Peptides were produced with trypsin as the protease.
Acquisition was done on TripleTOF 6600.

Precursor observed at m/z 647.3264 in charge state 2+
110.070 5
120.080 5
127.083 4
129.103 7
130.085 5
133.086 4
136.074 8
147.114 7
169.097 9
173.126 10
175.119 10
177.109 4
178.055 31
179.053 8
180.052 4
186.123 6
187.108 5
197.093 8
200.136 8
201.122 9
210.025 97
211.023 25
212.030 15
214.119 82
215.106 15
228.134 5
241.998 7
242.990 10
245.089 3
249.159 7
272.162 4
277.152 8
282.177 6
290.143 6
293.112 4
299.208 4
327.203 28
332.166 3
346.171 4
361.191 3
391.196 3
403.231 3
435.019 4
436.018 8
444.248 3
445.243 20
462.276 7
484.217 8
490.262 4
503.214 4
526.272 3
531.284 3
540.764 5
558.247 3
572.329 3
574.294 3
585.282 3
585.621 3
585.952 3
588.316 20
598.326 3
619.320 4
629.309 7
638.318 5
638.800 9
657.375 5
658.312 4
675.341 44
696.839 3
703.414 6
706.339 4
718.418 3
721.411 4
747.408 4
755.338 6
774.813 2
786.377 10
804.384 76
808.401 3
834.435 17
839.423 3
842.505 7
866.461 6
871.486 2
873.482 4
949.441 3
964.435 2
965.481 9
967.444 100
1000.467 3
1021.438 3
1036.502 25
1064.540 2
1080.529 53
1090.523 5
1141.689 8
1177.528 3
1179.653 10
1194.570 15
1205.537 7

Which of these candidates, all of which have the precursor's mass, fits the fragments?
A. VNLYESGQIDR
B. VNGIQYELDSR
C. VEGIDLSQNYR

Candidate A. For the b and y ions, the match counts are 15 for A, 8 for B and 2 for C.

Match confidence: secure, 99%
Ions assigned: 136.074 -> immonium Y, 175.119 -> y1, 186.123 -> a2, 197.093 -> b2-NH3, 214.119 -> b2, 228.134 -> NL internal, 249.159 -> LY-CO internal, 277.152 -> LY internal, 290.143 -> y2, 293.112 -> YE internal, 299.208 -> a3, 327.203 -> b3, 391.196 -> NLY internal, 403.231 -> y3, 490.262 -> b4, 531.284 -> y4, 540.764 -> y9²⁺, 588.316 -> y5, 638.318 -> precursor-H2O²⁺, 638.800 -> precursor-NH3²⁺, 658.312 -> y6-NH3, 675.341 -> y6, 706.339 -> b6, 786.377 -> y7-H2O, 804.384 -> y7, 949.441 -> y8-H2O, 967.444 -> y8, 1080.529 -> y9, 1177.528 -> y10-NH3, 1194.570 -> y10